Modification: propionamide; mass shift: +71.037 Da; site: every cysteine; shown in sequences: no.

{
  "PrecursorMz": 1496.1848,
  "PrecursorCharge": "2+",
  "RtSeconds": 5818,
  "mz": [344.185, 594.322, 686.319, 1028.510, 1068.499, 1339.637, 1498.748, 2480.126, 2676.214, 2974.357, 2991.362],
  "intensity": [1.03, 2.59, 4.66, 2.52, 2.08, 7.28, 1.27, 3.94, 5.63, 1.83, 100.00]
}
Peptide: DSLPVCPVDASGCFTTEVTDFAGQYVK
Confidence: uncertain, 60%
Close rivals: none close
Assignments:
y5: 594.322
y9: 1028.510
y22: 2480.126
y24 +PV: 2676.214
b6: 686.319
b10: 1068.499
y12-H2O: 1339.637
parent: 2991.362

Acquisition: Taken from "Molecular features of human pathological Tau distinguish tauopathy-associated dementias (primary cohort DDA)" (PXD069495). The origin of the sample is Homo sapiens. The sample: material: cerebral cortex; clinical group: chronic traumatic encephalopathy; extract: sarkosyl-insoluble fraction. Proteins were digested with trypsin. The measurements were made on timsTOF Pro.